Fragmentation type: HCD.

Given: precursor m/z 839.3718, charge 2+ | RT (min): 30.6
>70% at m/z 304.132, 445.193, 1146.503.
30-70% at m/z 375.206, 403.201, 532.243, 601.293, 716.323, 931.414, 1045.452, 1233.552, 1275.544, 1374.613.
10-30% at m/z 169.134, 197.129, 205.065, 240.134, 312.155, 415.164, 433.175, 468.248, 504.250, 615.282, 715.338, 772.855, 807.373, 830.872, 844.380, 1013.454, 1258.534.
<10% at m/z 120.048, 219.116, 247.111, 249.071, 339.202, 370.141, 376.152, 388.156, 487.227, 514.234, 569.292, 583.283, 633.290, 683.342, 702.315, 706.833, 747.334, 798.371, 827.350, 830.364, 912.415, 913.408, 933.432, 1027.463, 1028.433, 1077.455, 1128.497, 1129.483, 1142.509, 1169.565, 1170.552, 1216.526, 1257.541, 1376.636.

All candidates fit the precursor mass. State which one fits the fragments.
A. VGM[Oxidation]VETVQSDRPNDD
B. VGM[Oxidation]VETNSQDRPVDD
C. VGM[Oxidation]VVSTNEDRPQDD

Option B. Ion types: b and y; matched: 11 for A, 19 for B and 8 for C.

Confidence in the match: 99%
Peak assignments:
169.13: int PV-CO
197.13: int PV
205.07: int GM[Oxidation]
219.12: int M[Oxidation]V-CO
240.13: b3-CH4SO
247.11: int M[Oxidation]V
249.07: y2
304.13: b3
312.16: int PVD
339.20: b4-CH4SO
375.21: a4
376.15: int M[Oxidation]VE
403.20: b4
433.18: int GM[Oxidation]VE
445.19: y4
468.25: b5-CH4SO
487.23: int SQDR
504.25: a5
514.23: b5-H2O
532.24: b5
569.29: b6-CH4SO
583.28: y5-H2O
601.29: y5
615.28: b6-H2O
633.29: b6
706.83: b13-NH3^2
715.34: b13^2
716.32: y6
747.33: b7
772.86: b14^2
807.37: parent-CH4SO^2
827.35: y7-NH3
830.36: parent-H2O^2
844.38: y7
913.41: y8-H2O
931.41: y8
1013.45: b10-CH4SO
1028.43: y9-NH3
1045.45: y9
1077.46: b10
1128.50: y10-H2O
1129.48: y10-NH3
1146.50: y10
1216.53: b11-NH3
1233.55: b11
1257.54: y11-H2O
1258.53: y11-H2O isotope
1275.54: y11
1374.61: y12